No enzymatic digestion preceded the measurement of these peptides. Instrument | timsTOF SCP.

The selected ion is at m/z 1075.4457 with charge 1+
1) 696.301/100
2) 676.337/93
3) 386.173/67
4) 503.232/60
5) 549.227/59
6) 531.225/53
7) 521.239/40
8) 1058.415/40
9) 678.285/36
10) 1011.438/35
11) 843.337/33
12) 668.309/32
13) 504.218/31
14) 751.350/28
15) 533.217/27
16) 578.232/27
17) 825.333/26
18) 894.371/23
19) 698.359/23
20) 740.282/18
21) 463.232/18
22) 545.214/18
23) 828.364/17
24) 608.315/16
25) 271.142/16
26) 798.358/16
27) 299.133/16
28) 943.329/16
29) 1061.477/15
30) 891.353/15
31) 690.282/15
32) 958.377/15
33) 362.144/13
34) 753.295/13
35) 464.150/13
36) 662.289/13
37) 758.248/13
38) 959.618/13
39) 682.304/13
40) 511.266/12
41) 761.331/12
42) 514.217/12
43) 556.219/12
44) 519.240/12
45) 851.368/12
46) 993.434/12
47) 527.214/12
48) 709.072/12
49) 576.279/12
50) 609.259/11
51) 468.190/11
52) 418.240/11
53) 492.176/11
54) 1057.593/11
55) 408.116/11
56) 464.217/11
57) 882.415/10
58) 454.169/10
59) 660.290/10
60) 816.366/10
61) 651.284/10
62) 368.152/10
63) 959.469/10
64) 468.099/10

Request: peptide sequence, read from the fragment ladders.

Charge 1+ and m/z 1075.4457 put the neutral mass of the precursor at 1074.438 Da.

y ladder as read from the C-terminus, with water plus a proton (19.018) as the base:
y(n) 527.214: +508.196 = a stretch that the mass alone does not identify
y(n) 690.282: +163.068 = Y
y(n) 891.353: +201.071 = a mass that would fit N + S
Interval from the last y ion to the full peptide (MH+): 184.09 = a mass that would fit P + S

b ions read from the N-terminal end; the starting point is a proton (1.007):
b(n) 299.133: +298.126 = a stretch that the mass alone does not identify
b(n) 386.173: +87.040 = S
b(n) 549.227: +163.054 = Y
b(n) 696.301: +147.074 = F
b(n) 843.337: +147.036 = M(+15.99)
b(n) 958.377: +115.040 = D
How far from the last b ion to MH+ minus water? 99.06 = V

Joining the ladders at b 299.133 and y 891.353: 114.03 = N

So far the sequence reads <184.09>NSYFM(ox)DV, with masses in place of the unread parts.

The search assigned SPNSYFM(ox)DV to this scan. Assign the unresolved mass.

Gap 184.09 -> SP (184.085)
The peptide's calculated mass is 1074.433 Da.

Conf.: 0.99
Peak annotations:
y4: 527.214
y5: 690.282
y7: 891.353
b3: 299.133
b4: 386.173
b5: 549.227
b6: 696.301
b7: 843.337
b8: 958.377
y3-H2O: 362.144
b4-H2O: 368.152
b5-H2O: 531.225
b6-H2O: 678.285
b7-H2O: 825.333
b8-CH4SO: 894.371
a3: 271.142
a5: 521.239
a6: 668.309
parent-CH4SO: 1011.438
parent-NH3: 1058.415
internal-SYFM(ox): 545.214
internal-PNSYF: 609.259